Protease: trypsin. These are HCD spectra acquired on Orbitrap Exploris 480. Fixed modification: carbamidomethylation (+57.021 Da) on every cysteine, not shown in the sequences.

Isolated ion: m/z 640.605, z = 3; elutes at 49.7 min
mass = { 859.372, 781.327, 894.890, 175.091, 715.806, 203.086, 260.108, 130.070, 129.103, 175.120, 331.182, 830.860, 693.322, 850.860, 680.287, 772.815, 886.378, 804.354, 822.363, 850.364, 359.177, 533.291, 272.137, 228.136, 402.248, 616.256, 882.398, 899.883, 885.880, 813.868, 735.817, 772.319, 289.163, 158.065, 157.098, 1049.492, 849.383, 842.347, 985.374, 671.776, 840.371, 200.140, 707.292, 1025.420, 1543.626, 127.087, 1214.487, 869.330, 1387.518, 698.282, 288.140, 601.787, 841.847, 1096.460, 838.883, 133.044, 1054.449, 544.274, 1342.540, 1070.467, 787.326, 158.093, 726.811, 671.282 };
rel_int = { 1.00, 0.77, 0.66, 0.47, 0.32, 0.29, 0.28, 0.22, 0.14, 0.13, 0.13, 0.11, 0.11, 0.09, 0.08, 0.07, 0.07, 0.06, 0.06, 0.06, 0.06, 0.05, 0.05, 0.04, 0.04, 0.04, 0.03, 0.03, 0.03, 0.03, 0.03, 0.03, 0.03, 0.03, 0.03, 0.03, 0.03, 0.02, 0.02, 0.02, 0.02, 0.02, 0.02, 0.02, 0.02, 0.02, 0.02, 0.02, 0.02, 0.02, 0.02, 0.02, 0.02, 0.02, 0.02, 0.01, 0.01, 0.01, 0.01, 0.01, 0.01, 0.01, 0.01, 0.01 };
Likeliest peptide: no confident match
Neutral mass: 1918.793 Da